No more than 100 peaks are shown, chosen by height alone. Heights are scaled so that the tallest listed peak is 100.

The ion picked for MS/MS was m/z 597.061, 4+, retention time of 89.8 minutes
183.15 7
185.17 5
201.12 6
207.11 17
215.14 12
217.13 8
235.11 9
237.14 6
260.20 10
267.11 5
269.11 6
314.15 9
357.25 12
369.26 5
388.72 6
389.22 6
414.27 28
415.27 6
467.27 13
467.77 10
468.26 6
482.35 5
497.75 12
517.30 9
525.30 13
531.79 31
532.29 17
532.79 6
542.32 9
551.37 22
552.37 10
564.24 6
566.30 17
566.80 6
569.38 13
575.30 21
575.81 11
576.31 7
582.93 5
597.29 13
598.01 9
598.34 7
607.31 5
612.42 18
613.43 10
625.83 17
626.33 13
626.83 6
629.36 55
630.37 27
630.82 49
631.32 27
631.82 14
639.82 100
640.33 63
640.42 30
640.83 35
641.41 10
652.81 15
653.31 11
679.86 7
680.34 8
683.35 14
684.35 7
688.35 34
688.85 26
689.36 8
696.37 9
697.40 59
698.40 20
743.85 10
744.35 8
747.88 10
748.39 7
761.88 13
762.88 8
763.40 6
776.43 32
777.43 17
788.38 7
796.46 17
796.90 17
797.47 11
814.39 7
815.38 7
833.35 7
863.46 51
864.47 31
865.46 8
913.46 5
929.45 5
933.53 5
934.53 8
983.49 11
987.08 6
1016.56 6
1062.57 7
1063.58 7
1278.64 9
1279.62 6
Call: IRGAALDVHESEPFSFSQGPLK (99%)
Protein: C-terminal-binding protein 1 (Ctbp1, O88712); Position in protein: 284-305; Precursor neutral mass: 2384.215 Da
Matched peaks: 207.11 (internal FS-CO) | 235.11 (internal FS) | 237.14 (internal VH) | 260.20 (y2) | 357.25 (y3) | 388.72 (y7 2+) | 389.22 (y7 2+ 13C) | 414.27 (y4) | 415.27 (y4 13C) | 467.27 (b9 2+) | 467.77 (b9 2+ 13C) | 525.30 (y5-NH3) | 531.79 (b10 2+) | 532.29 (b10 2+ 13C) | 532.79 (b10 2+ 13C2) | 542.32 (y5) | 566.30 (b11-H2O 2+) | 566.80 (b11-H2O 2+ 13C) | 575.30 (b11 2+) | 629.36 (y6) | 630.37 (y6 13C) | 630.82 (b12-H2O 2+) | 631.32 (b12-H2O 2+ 13C) | 631.82 (b12-H2O 2+ 13C2) | 639.82 (b12 2+) | 640.33 (b12 2+ 13C) | 640.83 (b12 2+ 13C2) | 688.35 (b13 2+) | 688.85 (b13 2+ 13C) | 689.36 (b13 2+ 13C2) | 697.40 (b7) | 698.40 (b7 13C) | 761.88 (b14 2+) | 776.43 (y7) | 777.43 (y7 13C) | 796.46 (b8) | 797.47 (b8 13C) | 863.46 (y8) | 864.47 (y8 13C) | 933.53 (b9) | 1062.57 (b10) | 1063.58 (b10 13C) | 1278.64 (b12)

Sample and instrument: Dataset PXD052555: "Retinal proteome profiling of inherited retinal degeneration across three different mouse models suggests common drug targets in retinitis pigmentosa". The origin of the sample is Mus musculus. Sample conditions: material: retina; genotype: wild type; health: healthy; time: postnatal day 38; setting: dark rearing to postnatal day 28, then cyclic light rearing for 9 days; sex: female. Digestion enzyme: trypsin. The instrument was Q Exactive, and the fragmentation method was HCD.